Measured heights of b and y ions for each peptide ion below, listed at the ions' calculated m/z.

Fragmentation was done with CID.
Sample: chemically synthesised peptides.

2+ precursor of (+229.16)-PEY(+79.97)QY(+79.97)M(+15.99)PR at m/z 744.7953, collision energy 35
1314.472 -> 12 [b7] | 1217.419 -> 100 [b6] | 1162.368 -> 3 [y7] | 1070.383 -> 41 [b5] | 1033.325 -> 48 [y6] | 827.354 -> 24 [b4] | 790.295 -> 5 [y5] | 699.295 -> 33 [b3] | 662.237 -> 15 [y4] | 456.266 -> 67 [b2] |
419.207 -> 10 [y3] | 327.223 -> 2 [b1] | 272.172 -> 85 [y2]

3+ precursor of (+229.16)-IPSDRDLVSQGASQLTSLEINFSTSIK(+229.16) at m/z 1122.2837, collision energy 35
1898.018 -> 3 [b16] | 1897.048 -> 2 [y15] | 1810.016 -> 1 [y14] | 1796.970 -> 4 [b15] | 1683.886 -> 3 [b14] | 1681.957 -> 4 [y13] | 1568.873 -> 19 [y12] | 1555.828 -> 4 [b13] | 1511.798 -> 100 [y26^2] | 1495.288 -> 9 [b26^2] |
1468.796 -> 15 [b12] | 1467.826 -> 16 [y11] | 1463.272 -> 3 [y25^2] | 1438.746 -> 9 [b25^2] | 1419.756 -> 1 [y24^2] | 1397.759 -> 2 [b11] | 1395.230 -> 4 [b24^2] | 1380.794 -> 12 [y10] | 1362.242 -> 43 [y23^2] | 1344.706 -> 7 [b23^2] |
1340.737 -> 7 [b10] | 1301.190 -> 17 [b22^2] | 1284.192 -> 3 [y22^2] | 1267.710 -> 26 [y9] | 1227.656 -> 30 [b21^2] | 1226.678 -> 3 [y21^2] | 1212.679 -> 3 [b9] | 1170.634 -> 32 [b20^2] | 1170.136 -> 1 [y20^2] | 1138.667 -> 23 [y8] |
1125.646 -> 6 [b8] | 1114.092 -> 4 [b19^2] | 1077.086 -> 6 [y18^2] | 1049.571 -> 24 [b18^2] | 1026.578 -> 17 [b7] | 1025.583 -> 38 [y7] | 1013.057 -> 3 [y17^2] | 993.029 -> 12 [b17^2] | 984.546 -> 11 [y16^2] | 949.513 -> 17 [b16^2] |
949.028 -> 2 [y15^2] | 913.494 -> 10 [b6] | 911.540 -> 21 [y6] | 905.512 -> 1 [y14^2] | 898.989 -> 13 [b15^2] | 842.447 -> 20 [b14^2] | 841.482 -> 1 [y13^2] | 798.467 -> 2 [b5] | 784.940 -> 1 [y12^2] | 778.418 -> 5 [b13^2] |
764.472 -> 23 [y5] | 734.416 -> 4 [y11^2] | 699.383 -> 3 [b11^2] | 690.900 -> 2 [y10^2] | 677.440 -> 11 [y4] | 670.872 -> 1 [b10^2] | 642.366 -> 17 [b4] | 606.843 -> 2 [b9^2] | 576.392 -> 8 [y3] | 569.837 -> 1 [y8^2] |
563.327 -> 2 [b8^2] | 527.339 -> 1 [b3] | 513.295 -> 1 [y7^2] | 489.360 -> 6 [y2] | 457.251 -> 7 [b6^2] | 456.274 -> 2 [y6^2] | 376.276 -> 17 [y1] | 343.254 -> 8 [b1]

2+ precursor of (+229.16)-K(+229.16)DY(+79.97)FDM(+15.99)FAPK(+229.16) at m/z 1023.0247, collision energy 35
1669.774 -> 2 [b9] | 1572.721 -> 54 [b8] | 1501.684 -> 12 [b7] | 1458.621 -> 6 [y9] | 1354.615 -> 4 [b6] | 1343.594 -> 15 [y8] | 1207.580 -> 100 [b5] | 1100.565 -> 1 [y7] | 1092.553 -> 4 [b4] | 953.496 -> 5 [y6] |
945.485 -> 17 [b3] | 838.469 -> 55 [y5] | 835.391 -> 2 [b9^2] | 786.864 -> 4 [b8^2] | 702.455 -> 38 [b2] | 691.434 -> 7 [y4] | 604.294 -> 3 [b5^2] | 587.428 -> 12 [b1] | 544.366 -> 14 [y3] | 473.328 -> 99 [y2] |
376.276 -> 9 [y1]

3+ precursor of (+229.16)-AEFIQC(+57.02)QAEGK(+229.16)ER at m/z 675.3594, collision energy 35
1334.668 -> 3 [y9] | 1306.630 -> 13 [b9] | 1206.610 -> 6 [y8] | 1177.587 -> 6 [b8] | 1106.550 -> 4 [b7] | 1046.579 -> 3 [y7] | 978.492 -> 6 [b6] | 925.480 -> 100 [b12^2] | 918.521 -> 13 [y6] | 862.435 -> 28 [y12^2] |
860.958 -> 11 [b11^2] | 847.484 -> 14 [y5] | 818.461 -> 32 [b5] | 797.914 -> 45 [y11^2] | 724.380 -> 13 [y10^2] | 718.441 -> 17 [y4] | 690.402 -> 37 [b4] | 667.838 -> 4 [y9^2] | 661.419 -> 11 [y3] | 603.809 -> 13 [y8^2] |
577.318 -> 42 [b3] | 523.793 -> 4 [y7^2] | 459.764 -> 8 [y6^2] | 430.250 -> 20 [b2] | 424.245 -> 4 [y5^2] | 359.724 -> 39 [y4^2] | 304.162 -> 1 [y2] | 301.207 -> 7 [b1]

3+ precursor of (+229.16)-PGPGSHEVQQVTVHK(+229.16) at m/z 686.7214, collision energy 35
1545.822 -> 1 [b13] | 1345.706 -> 3 [b11] | 1167.705 -> 2 [y8] | 1118.579 -> 8 [b9] | 1068.636 -> 6 [y7] | 990.521 -> 20 [b8] | 940.578 -> 11 [y6] | 891.452 -> 18 [b7] | 866.471 -> 3 [y14^2] | 841.944 -> 10 [b14^2] |
837.960 -> 4 [y13^2] | 812.519 -> 20 [y5] | 789.433 -> 4 [y12^2] | 773.415 -> 9 [b13^2] | 762.410 -> 8 [b6] | 760.923 -> 4 [y11^2] | 723.881 -> 14 [b12^2] | 717.407 -> 12 [y10^2] | 713.451 -> 54 [y4] | 673.357 -> 36 [b11^2] |
648.877 -> 9 [y9^2] | 625.351 -> 27 [b5] | 623.823 -> 100 [b10^2] | 612.403 -> 27 [y3] | 584.356 -> 13 [y8^2] | 559.793 -> 49 [b9^2] | 538.319 -> 3 [b4] | 534.822 -> 6 [y7^2] | 513.335 -> 81 [y2] | 495.764 -> 34 [b8^2] |
481.297 -> 7 [b3] | 470.793 -> 3 [y6^2] | 446.230 -> 42 [b7^2] | 406.763 -> 3 [y5^2] | 384.244 -> 3 [b2] | 381.708 -> 8 [b6^2] | 376.276 -> 34 [y1] | 357.229 -> 7 [y4^2] | 327.223 -> 1 [b1] | 257.171 -> 6 [y2^2]

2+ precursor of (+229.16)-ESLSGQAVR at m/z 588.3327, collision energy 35
1001.547 -> 44 [b8] | 902.478 -> 79 [b7] | 831.441 -> 58 [b6] | 817.453 -> 77 [y8] | 730.421 -> 28 [y7] | 703.382 -> 21 [b5] | 646.361 -> 67 [b4] | 617.337 -> 51 [y6] | 559.329 -> 91 [b3] | 530.305 -> 33 [y5] |
473.283 -> 9 [y4] | 446.245 -> 60 [b2] | 409.230 -> 2 [y8^2] | 359.213 -> 100 [b1] | 345.224 -> 16 [y3] | 274.187 -> 14 [y2] | 175.119 -> 44 [y1]

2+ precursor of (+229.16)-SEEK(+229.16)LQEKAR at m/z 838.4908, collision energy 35
1501.863 -> 7 [b9] | 1359.779 -> 14 [y9] | 1230.737 -> 37 [y8] | 1045.629 -> 30 [b5] | 932.545 -> 63 [b4] | 751.435 -> 5 [b9^2] | 744.436 -> 100 [y6] | 680.393 -> 5 [y9^2] | 651.869 -> 4 [b7^2] | 631.352 -> 63 [y5] |
587.348 -> 5 [b6^2] | 575.287 -> 4 [b3] | 446.245 -> 39 [b2] | 372.722 -> 2 [y6^2] | 317.202 -> 12 [b1] | 316.180 -> 2 [y5^2]

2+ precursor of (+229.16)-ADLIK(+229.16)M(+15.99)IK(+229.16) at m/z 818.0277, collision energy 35
1334.848 -> 7 [y7] | 1259.780 -> 22 [b7] | 1219.821 -> 39 [y6] | 1146.696 -> 14 [b6] | 1106.737 -> 11 [y5] | 999.660 -> 50 [b5] | 993.653 -> 28 [y4] | 667.928 -> 21 [y7^2] | 642.402 -> 47 [b4] | 636.395 -> 32 [y3] |
630.393 -> 15 [b7^2] | 610.414 -> 93 [y6^2] | 573.852 -> 24 [b6^2] | 553.872 -> 7 [y5^2] | 529.318 -> 36 [b3] | 500.334 -> 12 [b5^2] | 497.330 -> 3 [y4^2] | 489.360 -> 22 [y2] | 416.234 -> 100 [b2] | 376.276 -> 57 [y1] |
301.207 -> 15 [b1]

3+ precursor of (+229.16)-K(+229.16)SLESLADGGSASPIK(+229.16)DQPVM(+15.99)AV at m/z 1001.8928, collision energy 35
1701.904 -> 7 [y15] | 1661.911 -> 5 [b13] | 1644.883 -> 2 [y14] | 1574.879 -> 5 [b12] | 1503.842 -> 2 [b11] | 1500.829 -> 2 [y12] | 1429.792 -> 9 [y11] | 1416.810 -> 3 [b10] | 1408.278 -> 1 [b21^2] | 1359.788 -> 2 [b9] |
1342.760 -> 23 [y10] | 1334.760 -> 30 [b20^2] | 1302.767 -> 13 [b8] | 1285.226 -> 1 [b19^2] | 1245.707 -> 1 [y9] | 1236.699 -> 100 [b18^2] | 1187.740 -> 4 [b7] | 1172.670 -> 50 [b17^2] | 1165.609 -> 1 [y21^2] | 1132.623 -> 8 [y8] |
1116.703 -> 7 [b6] | 1115.156 -> 24 [b16^2] | 944.488 -> 2 [y17^2] | 936.528 -> 9 [b15^2] | 916.587 -> 7 [b4] | 908.969 -> 1 [y16^2] | 879.986 -> 2 [b14^2] | 851.456 -> 3 [y15^2] | 831.459 -> 38 [b13^2] | 822.945 -> 23 [y14^2] |
787.544 -> 22 [b3] | 775.365 -> 2 [y7] | 752.425 -> 12 [b11^2] | 715.400 -> 4 [y11^2] | 708.909 -> 10 [b10^2] | 680.398 -> 4 [b9^2] | 674.460 -> 3 [b2] | 671.884 -> 14 [y10^2] | 660.339 -> 4 [y6] | 651.887 -> 65 [b8^2] |
594.374 -> 6 [b7^2] | 587.428 -> 2 [b1] | 558.855 -> 9 [b6^2] | 532.280 -> 12 [y5] | 502.313 -> 4 [b5^2] | 458.797 -> 5 [b4^2] | 336.159 -> 2 [y3]

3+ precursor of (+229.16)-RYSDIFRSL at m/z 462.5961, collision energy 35
1000.510 -> 1 [y8] | 837.446 -> 2 [y7] | 751.394 -> 2 [b4] | 750.414 -> 4 [y6] | 636.367 -> 21 [b3] | 635.388 -> 51 [y5] | 627.843 -> 2 [b8^2] | 522.303 -> 31 [y4] | 506.277 -> 13 [b6^2] | 432.742 -> 8 [b5^2] |
419.227 -> 20 [y7^2] | 386.271 -> 1 [b1] | 376.200 -> 100 [b4^2] | 375.235 -> 9 [y3] | 318.197 -> 5 [y5^2] | 275.171 -> 2 [b2^2] | 261.655 -> 3 [y4^2] | 219.134 -> 2 [y2] | 193.639 -> 4 [b1^2]

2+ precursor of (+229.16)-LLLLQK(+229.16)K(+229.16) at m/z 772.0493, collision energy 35
1200.844 -> 61 [y6] | 1167.823 -> 25 [b6] | 1087.760 -> 75 [y5] | 974.676 -> 100 [y4] | 861.592 -> 70 [y3] | 810.565 -> 29 [b5] | 733.534 -> 57 [y2] | 682.506 -> 53 [b4] | 600.926 -> 37 [y6^2] | 584.415 -> 23 [b6^2] |
569.422 -> 85 [b3] | 544.384 -> 15 [y5^2] | 487.842 -> 13 [y4^2] | 456.338 -> 76 [b2] | 376.276 -> 28 [y1] | 343.254 -> 54 [b1]